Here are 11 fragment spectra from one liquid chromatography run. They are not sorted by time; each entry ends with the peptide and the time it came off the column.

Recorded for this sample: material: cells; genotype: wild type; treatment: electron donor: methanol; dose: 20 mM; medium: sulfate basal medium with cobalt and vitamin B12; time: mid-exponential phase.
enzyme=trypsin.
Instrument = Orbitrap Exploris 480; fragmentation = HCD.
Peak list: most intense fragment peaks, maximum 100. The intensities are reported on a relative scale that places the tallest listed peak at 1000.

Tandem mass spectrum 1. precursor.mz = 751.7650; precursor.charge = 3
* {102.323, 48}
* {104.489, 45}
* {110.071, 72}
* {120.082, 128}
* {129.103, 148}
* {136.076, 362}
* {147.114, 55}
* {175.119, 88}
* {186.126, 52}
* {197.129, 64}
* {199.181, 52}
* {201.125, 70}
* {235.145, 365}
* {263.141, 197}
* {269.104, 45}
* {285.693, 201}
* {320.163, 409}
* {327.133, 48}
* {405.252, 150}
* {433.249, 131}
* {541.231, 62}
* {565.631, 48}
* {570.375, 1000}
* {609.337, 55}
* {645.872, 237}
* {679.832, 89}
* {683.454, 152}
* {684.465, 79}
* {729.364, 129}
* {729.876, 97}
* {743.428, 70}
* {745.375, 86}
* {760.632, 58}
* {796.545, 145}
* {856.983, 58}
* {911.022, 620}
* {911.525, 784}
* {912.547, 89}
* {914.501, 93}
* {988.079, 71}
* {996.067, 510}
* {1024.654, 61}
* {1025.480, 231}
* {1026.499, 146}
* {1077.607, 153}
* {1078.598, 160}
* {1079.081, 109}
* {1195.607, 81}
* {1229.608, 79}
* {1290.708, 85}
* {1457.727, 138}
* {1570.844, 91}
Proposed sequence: VYGLPLRDEGELDLLPGLKR
Probability correct: 0.99
Also possible: none close
Assignments:
136.08	immonium Y
175.12	y1
235.15	a2
263.14	b2
285.69	y5++
320.16	b3
405.25	a4
433.25	b4
570.38	y5
683.45	y6
729.36	b13++
796.55	y7
911.02	y16++
911.53	y16++ isotope
914.50	b8
996.07	y18++
1024.65	y9
1077.61	y19++
1229.61	b11
1457.73	b13
Elution time: 36.5 minutes

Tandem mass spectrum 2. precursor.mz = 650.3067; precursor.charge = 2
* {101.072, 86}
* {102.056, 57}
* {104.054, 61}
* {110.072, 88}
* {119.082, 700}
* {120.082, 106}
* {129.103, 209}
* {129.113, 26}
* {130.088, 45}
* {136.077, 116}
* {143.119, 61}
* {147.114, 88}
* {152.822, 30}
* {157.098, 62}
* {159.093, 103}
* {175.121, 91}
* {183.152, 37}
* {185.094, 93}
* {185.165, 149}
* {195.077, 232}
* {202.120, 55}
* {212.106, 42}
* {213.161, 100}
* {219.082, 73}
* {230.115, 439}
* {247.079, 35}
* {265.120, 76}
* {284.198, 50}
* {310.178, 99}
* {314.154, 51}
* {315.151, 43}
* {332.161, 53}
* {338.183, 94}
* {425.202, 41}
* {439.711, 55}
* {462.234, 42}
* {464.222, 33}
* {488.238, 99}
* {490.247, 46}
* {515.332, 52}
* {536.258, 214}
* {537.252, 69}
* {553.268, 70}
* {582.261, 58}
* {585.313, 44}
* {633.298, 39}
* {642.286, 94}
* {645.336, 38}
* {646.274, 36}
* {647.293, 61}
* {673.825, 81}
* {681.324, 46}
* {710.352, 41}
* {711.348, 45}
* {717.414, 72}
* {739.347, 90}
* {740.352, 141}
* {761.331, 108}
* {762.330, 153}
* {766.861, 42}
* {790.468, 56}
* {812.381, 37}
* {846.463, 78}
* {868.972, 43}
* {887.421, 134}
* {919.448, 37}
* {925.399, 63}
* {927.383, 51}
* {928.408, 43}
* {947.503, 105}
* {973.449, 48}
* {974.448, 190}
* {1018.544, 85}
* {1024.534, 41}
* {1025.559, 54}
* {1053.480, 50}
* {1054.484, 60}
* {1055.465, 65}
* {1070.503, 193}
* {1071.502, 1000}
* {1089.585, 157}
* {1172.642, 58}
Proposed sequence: TQPSFWQDYK
Probability correct: 0.99
Also possible: none close
Assignments:
101.07	immonium Q
120.08	immonium F
129.10	y1-H2O
130.09	y1-NH3
136.08	immonium Y
147.11	y1
159.09	immonium W
202.12	a2
212.11	b2-H2O
230.12	b2
310.18	y2
425.20	y3
553.27	y4
739.35	y5
973.45	y7
1053.48	y8-NH3
1054.48	y8-NH3 isotope
1070.50	y8
Elution time: 28.8 minutes

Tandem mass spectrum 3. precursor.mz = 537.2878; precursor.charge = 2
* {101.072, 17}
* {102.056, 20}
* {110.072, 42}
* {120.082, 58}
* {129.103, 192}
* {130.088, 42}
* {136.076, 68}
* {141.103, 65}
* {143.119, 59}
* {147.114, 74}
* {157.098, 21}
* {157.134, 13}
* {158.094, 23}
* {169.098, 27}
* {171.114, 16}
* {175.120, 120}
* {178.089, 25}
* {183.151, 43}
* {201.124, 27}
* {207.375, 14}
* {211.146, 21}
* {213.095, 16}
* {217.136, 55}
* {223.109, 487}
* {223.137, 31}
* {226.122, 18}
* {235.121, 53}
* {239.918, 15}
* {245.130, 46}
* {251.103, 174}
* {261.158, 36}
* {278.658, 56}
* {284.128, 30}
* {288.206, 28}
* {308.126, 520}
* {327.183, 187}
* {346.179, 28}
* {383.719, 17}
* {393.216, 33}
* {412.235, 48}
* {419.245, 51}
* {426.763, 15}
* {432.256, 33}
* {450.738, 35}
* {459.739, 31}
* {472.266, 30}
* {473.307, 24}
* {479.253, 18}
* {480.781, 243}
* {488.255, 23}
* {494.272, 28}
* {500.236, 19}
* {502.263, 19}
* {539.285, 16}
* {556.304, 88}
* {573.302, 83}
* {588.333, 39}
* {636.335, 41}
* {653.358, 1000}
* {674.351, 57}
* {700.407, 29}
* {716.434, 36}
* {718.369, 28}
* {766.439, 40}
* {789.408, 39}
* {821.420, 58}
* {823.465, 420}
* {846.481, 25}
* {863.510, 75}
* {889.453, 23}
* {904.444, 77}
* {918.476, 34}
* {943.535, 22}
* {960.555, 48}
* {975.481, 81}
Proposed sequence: SYGLPHMLR
Probability correct: 0.99
Also possible: none close
Assignments:
110.07	immonium H
136.08	immonium Y
143.12	int GL-CO
158.09	y1-NH3
171.11	int GL
175.12	y1
223.11	a2
235.12	int PH
251.10	b2
278.66	y4++
288.21	y2
308.13	b3
327.18	y5++
412.24	y7++
419.25	y3
539.29	y4-NH3
556.30	y4
636.34	y5-NH3
653.36	y5
766.44	y6
823.47	y7
Further peaks fit a co-eluting peptide: LPFKDVLNK, charge 2, m/z 537.32; its peaks: y1 147.11, b2 211.15, y2 261.16, y4 473.31, b6 700.41, y6 716.43, y8 960.56
Elution time: 24.2 minutes

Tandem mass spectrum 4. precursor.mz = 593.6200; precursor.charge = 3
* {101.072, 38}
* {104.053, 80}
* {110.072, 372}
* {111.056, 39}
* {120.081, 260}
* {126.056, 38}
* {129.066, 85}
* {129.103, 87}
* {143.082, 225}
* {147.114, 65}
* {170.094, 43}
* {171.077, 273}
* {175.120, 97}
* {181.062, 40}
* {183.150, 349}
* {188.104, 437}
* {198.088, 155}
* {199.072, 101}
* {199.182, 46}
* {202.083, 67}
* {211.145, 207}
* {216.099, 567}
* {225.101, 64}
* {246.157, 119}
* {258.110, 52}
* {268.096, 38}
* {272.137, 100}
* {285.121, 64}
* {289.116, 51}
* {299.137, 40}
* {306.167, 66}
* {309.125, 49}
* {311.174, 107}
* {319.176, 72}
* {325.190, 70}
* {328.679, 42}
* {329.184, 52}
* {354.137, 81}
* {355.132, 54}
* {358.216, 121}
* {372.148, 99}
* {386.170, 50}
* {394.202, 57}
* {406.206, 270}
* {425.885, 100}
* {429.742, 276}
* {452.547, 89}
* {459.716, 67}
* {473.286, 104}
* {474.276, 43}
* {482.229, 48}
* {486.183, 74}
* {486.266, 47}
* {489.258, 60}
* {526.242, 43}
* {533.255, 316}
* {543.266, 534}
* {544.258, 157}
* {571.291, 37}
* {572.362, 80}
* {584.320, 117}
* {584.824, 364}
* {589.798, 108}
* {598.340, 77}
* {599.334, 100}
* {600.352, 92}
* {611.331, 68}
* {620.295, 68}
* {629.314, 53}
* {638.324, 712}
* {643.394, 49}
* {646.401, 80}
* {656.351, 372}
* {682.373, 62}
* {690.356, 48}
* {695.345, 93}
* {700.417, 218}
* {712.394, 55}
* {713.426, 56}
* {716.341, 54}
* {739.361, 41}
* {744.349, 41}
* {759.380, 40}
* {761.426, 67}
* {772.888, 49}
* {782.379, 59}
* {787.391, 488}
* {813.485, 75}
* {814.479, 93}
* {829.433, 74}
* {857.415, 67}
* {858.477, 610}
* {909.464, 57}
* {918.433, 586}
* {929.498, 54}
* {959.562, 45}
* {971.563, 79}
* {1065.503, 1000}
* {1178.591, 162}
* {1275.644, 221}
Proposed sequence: NTSSNPIFMMIHSGSR
Probability correct: 0.99
Also possible: none close
Assignments:
104.05	immonium M
110.07	immonium H
120.08	immonium F
175.12	y1
183.15	int PI-CO
188.10	a2
198.09	b2-H2O
199.07	b2-NH3
202.08	int SN
211.15	int PI
216.10	b2
225.10	int HS
272.14	y5++
285.12	b3-H2O
289.12	int SSN
299.14	int SNP
319.18	y3
325.19	int NPI
328.68	y6++
358.22	int PIF
386.17	int SSNP
394.20	y7++
406.21	y4
459.72	y8++
489.26	int PIFM
526.24	y5-NH3
533.26	y9++
543.27	y5
589.80	y10++
620.30	int PIFMM
629.31	y11-H2O++
638.32	y11++
656.35	y6
695.35	y12++
782.38	y14++
787.39	y7
918.43	y8
1065.50	y9
1178.59	y10
1275.64	y11
Further peaks fit a co-eluting peptide: QSIPDSWLIK, charge 2, m/z 593.83; its peaks: y1 147.11, b3 329.18, y6 761.43, y7 858.48, y8 971.56
Elution time: 32.9 minutes

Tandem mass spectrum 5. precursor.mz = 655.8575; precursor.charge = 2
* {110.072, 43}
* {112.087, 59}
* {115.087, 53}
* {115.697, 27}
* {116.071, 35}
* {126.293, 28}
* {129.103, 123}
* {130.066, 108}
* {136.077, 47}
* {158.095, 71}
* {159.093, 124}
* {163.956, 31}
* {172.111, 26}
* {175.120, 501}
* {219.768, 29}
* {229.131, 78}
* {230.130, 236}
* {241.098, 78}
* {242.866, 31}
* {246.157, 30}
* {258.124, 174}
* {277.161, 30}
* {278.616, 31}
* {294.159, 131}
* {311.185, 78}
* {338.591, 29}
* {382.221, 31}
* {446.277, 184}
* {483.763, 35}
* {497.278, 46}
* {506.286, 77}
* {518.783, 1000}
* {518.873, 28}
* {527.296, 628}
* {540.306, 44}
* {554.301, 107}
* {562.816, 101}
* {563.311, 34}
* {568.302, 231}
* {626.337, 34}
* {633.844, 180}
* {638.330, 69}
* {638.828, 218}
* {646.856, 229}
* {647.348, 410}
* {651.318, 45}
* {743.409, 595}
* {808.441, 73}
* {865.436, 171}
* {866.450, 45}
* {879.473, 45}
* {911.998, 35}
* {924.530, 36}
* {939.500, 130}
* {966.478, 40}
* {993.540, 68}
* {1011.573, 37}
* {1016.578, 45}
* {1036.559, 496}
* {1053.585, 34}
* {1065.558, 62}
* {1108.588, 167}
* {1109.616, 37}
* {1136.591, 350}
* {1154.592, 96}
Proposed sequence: WAPGRPAETVAR
Probability correct: 0.99
Also possible: none close
Assignments:
112.09	immonium R-NH3
158.10	y1-NH3
159.09	immonium W
175.12	y1
229.13	y2-NH3
230.13	a2
246.16	y2
258.12	b2
311.19	int PGR
382.22	int APGR
446.28	y4
518.78	y10-NH3++
527.30	y10++
540.31	a5
554.30	y11-NH3++
562.82	y11++
568.30	b5
646.86	precursor-H2O++
647.35	precursor-NH3++
743.41	y7
865.44	b8
939.50	y9-NH3
966.48	b9
1036.56	y10-NH3
1053.59	y10
1065.56	b10
1108.59	a11
1136.59	b11
Elution time: 15.6 minutes

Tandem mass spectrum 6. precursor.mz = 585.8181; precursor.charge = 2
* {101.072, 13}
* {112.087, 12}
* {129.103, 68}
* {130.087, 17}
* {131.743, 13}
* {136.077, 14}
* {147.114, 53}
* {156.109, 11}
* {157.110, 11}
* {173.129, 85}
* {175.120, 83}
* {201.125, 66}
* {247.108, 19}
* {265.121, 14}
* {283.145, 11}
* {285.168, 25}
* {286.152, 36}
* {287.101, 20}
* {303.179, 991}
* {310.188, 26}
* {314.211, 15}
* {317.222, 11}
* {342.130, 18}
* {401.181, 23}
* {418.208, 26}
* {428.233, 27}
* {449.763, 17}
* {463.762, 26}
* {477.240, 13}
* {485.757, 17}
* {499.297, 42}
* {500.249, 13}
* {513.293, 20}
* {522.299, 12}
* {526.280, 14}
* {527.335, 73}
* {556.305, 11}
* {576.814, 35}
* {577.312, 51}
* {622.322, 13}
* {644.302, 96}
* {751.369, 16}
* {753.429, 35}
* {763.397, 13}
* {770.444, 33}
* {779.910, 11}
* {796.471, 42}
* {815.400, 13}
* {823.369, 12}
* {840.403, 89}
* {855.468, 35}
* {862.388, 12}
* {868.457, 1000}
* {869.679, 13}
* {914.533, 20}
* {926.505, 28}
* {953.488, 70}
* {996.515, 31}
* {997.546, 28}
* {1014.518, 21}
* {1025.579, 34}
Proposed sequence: SLIGRPEDQR
Probability correct: 0.99
Also possible: none close
Assignments:
101.07	immonium Q
112.09	immonium R-NH3
157.11	y1-H2O
173.13	a2
175.12	y1
201.13	b2
285.17	y2-H2O
286.15	y2-NH3
303.18	y2
314.21	b3
342.13	int PED
401.18	y3-NH3
418.21	y3
477.24	y8-NH3++
485.76	y8++
527.34	b5
576.81	precursor-H2O++
577.31	precursor-NH3++
644.30	y5
753.43	b7
840.40	y7-NH3
868.46	b8
953.49	y8-NH3
996.52	b9
Elution time: 13.1 minutes

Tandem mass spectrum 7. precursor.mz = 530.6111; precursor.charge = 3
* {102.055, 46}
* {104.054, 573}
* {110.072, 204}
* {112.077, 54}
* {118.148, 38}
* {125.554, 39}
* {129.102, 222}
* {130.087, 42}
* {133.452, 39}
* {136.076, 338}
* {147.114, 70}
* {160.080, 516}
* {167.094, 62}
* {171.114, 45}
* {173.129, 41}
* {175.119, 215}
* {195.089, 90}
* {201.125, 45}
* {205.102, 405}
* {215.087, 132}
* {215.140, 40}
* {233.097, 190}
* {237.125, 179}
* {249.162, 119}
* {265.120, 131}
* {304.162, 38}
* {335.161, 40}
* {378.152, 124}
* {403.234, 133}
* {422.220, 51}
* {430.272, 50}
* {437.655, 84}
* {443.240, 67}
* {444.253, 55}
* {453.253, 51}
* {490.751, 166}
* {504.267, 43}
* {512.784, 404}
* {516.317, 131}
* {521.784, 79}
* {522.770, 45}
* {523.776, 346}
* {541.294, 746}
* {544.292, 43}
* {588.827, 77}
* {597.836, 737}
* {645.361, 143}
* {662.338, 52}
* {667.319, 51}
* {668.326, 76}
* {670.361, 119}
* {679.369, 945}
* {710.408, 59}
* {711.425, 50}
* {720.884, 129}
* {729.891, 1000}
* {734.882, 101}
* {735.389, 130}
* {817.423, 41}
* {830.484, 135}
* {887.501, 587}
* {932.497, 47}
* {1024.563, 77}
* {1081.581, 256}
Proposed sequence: MTYIGHGGKEIVER
Probability correct: 0.99
Also possible: none close
Assignments:
102.06	immonium E
104.05	immonium M
110.07	immonium H
136.08	immonium Y
167.09	int GH-CO
171.11	int IG
175.12	y1
195.09	int GH
205.10	a2
215.09	b2-H2O
233.10	b2
237.13	int TY-CO
265.12	int TY
304.16	y2
378.15	b3-H2O
403.23	y3
444.25	y8++
504.27	y9-NH3++
512.78	y9++
516.32	y4
541.29	y10++
588.83	y11-H2O++
597.84	y11++
645.36	y5
670.36	y12-H2O++
679.37	y12++
720.88	y13-H2O++
729.89	y13++
830.48	y7
887.50	y8
1024.56	y9
1081.58	y10
Elution time: 15.2 minutes

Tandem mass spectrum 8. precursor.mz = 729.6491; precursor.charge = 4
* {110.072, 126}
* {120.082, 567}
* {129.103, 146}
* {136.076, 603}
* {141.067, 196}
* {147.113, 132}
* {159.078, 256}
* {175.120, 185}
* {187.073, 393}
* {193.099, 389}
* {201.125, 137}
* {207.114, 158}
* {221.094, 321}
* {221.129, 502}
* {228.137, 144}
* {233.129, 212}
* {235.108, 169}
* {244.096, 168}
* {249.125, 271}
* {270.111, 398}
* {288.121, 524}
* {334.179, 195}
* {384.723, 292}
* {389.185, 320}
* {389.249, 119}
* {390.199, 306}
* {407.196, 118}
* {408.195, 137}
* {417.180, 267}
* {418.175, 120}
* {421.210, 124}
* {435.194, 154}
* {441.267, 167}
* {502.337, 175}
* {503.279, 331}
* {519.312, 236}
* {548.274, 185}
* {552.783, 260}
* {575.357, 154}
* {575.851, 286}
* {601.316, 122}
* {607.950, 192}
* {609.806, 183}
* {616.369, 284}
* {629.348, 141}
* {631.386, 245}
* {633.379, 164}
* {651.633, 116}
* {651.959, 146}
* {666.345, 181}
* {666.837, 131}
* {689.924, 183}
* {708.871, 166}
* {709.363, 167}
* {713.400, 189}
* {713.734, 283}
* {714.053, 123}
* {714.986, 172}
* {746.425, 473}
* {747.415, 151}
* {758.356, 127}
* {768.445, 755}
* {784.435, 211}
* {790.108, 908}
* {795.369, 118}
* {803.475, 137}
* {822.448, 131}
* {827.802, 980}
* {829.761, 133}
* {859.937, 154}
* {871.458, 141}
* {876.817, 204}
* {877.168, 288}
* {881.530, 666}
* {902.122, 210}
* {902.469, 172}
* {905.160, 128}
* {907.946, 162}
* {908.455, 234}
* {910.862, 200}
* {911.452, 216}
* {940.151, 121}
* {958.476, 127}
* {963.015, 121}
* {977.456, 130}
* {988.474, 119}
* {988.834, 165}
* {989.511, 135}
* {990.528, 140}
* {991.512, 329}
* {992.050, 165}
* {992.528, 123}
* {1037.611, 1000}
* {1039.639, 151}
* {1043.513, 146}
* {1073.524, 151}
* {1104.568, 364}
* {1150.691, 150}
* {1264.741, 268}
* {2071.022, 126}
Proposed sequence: ADTFLMVRPGTDYALNLGVIHELITR
Probability correct: 0.99
Also possible: none close
Assignments:
110.07	immonium H
120.08	immonium F
136.08	immonium Y
159.08	a2
175.12	y1
187.07	b2
207.11	int YA-CO
221.13	int TF-CO
228.14	int LN
235.11	int YA
249.13	int TF
270.11	b3-H2O
288.12	b3
384.72	y6++
389.25	y3
407.20	a4
417.18	b4-H2O
435.19	b4
441.27	y7++
502.34	y4
519.31	y9++
548.27	b5
575.85	y10++
631.39	y5
713.40	y19+++
713.73	y19+++ isotope
746.43	y20+++
768.45	y6
790.11	y21+++
827.80	y22+++
876.82	y23+++
881.53	y7
1037.61	y9
1150.69	y10
1264.74	y11
Elution time: 46.9 minutes

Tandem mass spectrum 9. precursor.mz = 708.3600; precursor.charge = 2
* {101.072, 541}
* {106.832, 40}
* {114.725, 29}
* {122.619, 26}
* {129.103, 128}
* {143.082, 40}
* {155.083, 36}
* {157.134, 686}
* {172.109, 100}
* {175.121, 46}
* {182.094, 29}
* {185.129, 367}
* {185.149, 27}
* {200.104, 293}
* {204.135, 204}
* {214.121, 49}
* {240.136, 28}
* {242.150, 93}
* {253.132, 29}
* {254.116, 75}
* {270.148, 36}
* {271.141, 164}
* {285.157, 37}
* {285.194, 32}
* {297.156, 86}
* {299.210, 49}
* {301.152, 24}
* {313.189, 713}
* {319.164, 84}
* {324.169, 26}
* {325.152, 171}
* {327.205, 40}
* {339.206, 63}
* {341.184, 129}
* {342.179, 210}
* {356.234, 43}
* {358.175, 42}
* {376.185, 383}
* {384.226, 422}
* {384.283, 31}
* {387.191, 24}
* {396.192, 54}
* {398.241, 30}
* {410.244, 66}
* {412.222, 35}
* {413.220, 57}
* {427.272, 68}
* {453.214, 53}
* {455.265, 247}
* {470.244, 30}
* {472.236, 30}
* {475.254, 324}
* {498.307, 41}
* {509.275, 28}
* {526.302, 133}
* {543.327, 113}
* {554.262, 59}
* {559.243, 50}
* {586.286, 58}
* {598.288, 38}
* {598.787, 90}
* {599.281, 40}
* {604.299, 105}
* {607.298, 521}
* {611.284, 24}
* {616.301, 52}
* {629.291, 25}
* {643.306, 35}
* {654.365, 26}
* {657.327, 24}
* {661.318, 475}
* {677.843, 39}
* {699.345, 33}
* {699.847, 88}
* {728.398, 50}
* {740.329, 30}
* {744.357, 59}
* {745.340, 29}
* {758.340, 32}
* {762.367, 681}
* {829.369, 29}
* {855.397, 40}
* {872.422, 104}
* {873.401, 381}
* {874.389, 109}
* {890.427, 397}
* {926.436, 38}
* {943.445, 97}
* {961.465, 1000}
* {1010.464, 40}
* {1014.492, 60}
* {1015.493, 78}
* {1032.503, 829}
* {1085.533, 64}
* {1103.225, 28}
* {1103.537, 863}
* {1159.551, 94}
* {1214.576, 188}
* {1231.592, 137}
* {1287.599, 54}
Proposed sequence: AIQAAAQTGEVGDGK
Probability correct: 0.90
Also possible: none close
Assignments:
101.07	immonium Q
129.10	y1-H2O
143.08	int AA
157.13	a2
172.11	int QA-CO
185.13	b2
200.10	int QA
204.14	y2
214.12	int AAA
242.15	int IQ
271.14	int QAA
285.19	a3
301.15	y3-H2O
313.19	b3
319.16	y3
342.18	int QAAA
358.18	y4-H2O
376.19	y4
384.23	b4
387.19	int TGEV
427.27	a5
455.27	b5
475.25	y5
498.31	a6
509.28	b6-NH3
526.30	b6
586.29	y6-H2O
604.30	y6
607.30	y13-H2O++
616.30	y13++
643.31	y7-H2O
654.37	b7
661.32	y7
699.85	precursor-NH3++
744.36	y8-H2O
745.34	y8-NH3
762.37	y8
872.42	y9-H2O
873.40	y9-NH3
890.43	y9
943.45	y10-H2O
961.47	y10
1014.49	y11-H2O
1032.50	y11
1085.53	y12-H2O
1103.54	y12
1214.58	y13-NH3
1231.59	y13
Elution time: 13.0 minutes

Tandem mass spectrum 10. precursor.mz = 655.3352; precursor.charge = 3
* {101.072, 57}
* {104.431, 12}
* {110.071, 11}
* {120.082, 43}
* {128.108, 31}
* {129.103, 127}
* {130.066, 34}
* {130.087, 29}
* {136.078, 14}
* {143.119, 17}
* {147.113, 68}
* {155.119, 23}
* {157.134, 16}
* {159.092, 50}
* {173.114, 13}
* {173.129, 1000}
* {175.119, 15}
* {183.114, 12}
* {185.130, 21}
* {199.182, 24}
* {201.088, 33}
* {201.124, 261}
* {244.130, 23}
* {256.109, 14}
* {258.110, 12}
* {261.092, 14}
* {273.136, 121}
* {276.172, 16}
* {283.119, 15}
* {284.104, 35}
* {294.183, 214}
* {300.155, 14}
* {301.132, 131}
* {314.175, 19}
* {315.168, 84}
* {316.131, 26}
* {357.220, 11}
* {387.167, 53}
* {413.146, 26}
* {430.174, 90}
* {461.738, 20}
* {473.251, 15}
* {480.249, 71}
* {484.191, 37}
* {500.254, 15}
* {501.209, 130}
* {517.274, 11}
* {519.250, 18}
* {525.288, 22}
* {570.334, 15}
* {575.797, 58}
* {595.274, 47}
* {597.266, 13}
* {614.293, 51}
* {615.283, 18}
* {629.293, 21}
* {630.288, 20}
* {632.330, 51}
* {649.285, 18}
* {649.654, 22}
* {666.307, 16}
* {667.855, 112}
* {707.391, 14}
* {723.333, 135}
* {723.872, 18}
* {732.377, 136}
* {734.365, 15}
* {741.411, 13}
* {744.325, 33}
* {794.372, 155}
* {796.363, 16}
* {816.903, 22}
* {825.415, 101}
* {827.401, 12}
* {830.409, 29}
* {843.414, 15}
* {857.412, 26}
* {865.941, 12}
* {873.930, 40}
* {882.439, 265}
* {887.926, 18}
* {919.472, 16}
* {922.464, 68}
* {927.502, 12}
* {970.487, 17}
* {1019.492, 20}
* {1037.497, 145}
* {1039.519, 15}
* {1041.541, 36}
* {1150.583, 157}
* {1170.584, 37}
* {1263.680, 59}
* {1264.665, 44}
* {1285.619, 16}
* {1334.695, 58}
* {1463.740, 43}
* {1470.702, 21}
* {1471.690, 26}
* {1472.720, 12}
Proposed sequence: TVNWEAIIDKAGADADFK
Probability correct: 0.99
Also possible: none close
Assignments:
120.08	immonium F
129.10	y1-H2O
130.09	y1-NH3
147.11	y1
157.13	int AI-CO
159.09	immonium W
173.13	a2
183.11	b2-H2O
185.13	int AI
201.09	int EA
201.12	b2
244.13	int DK
258.11	int ADA
273.14	int NW-CO
276.17	y2-H2O
294.18	y2
301.13	int NW
314.18	int EAI
315.17	b3
316.13	int WE
387.17	int WEA
430.17	int NWE
461.74	y9++
480.25	y4
500.25	int WEAI
501.21	int NWEA
519.25	y10++
575.80	y11++
595.27	y5
630.29	b5
632.33	y12++
649.29	y6-NH3
649.65	precursor-NH3+++
666.31	y6
667.86	y13++
723.33	y7
723.87	y14-NH3++
732.38	y14++
734.37	b14-NH3++
794.37	y8
816.90	y15-NH3++
825.42	y15++
827.40	b16-NH3++
873.93	y16-NH3++
882.44	y16++
922.46	y9
927.50	b8
1019.49	y10-H2O
1037.50	y10
1150.58	y11
1263.68	y12
1334.70	y13
1463.74	y14
Elution time: 40.7 minutes

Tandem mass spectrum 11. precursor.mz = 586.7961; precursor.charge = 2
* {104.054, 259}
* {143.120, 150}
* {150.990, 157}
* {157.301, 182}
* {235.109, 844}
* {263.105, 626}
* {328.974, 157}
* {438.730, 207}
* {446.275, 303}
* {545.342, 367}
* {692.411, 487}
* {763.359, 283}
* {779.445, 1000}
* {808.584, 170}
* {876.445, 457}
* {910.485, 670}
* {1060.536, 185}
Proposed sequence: DFMSFVASIR
Probability correct: 0.99
Also possible: none close
Assignments:
104.05	immonium M
235.11	a2
263.11	b2
446.28	y4
545.34	y5
692.41	y6
779.45	y7
910.49	y8
Elution time: 49.0 minutes